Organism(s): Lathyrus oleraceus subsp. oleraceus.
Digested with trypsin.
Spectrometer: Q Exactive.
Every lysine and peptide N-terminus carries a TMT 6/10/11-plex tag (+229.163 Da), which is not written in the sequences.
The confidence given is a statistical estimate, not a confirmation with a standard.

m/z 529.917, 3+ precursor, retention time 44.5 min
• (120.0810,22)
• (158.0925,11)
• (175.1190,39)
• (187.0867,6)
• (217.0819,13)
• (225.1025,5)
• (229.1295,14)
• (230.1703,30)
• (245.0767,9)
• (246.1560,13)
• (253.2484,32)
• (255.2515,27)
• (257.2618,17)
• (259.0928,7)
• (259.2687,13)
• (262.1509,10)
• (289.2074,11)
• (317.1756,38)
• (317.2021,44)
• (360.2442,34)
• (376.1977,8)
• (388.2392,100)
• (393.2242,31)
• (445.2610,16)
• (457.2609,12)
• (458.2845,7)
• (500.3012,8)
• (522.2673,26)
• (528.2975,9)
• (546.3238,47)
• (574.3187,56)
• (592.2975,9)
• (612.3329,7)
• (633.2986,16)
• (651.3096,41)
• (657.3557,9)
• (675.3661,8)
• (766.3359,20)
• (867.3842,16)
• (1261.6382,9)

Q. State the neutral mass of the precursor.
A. 1586.729 Da, found by subtracting 1.00728 from the m/z and multiplying the difference by 3.

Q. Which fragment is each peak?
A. 175.1190 -> y1+ +R; 246.1560 -> y2+ +A; 393.2242 -> y3+ +F; 522.2673 -> y4+ +E; 651.3096 -> y5+ +E; 766.3359 -> y6+ +D; 867.3842 -> y7+ +T; 317.2021 -> b1+ +S; 388.2392 -> b2+ +A; 574.3187 -> b3+ +W; 158.0925 -> y1-NH3+; 229.1295 -> y2-NH3+; 376.1977 -> y3-NH3+; 633.2986 -> y5-H2O+; 657.3557 -> b4-CH4SO+; 289.2074 -> a1+; 360.2442 -> a2+; 546.3238 -> a3+; 217.0819 -> int(TD); 245.0767 -> int(DE); 259.0928 -> int(EE); 120.0810 -> F immonium; 230.1703 -> intact tag

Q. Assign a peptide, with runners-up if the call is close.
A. SAWM[+15.9949]TDEEFAR (confident)

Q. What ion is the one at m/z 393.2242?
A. It is y3+ at m/z 393.2242: the last 3 residues (FAR), charge 1+.

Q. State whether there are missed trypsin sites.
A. Count: 0.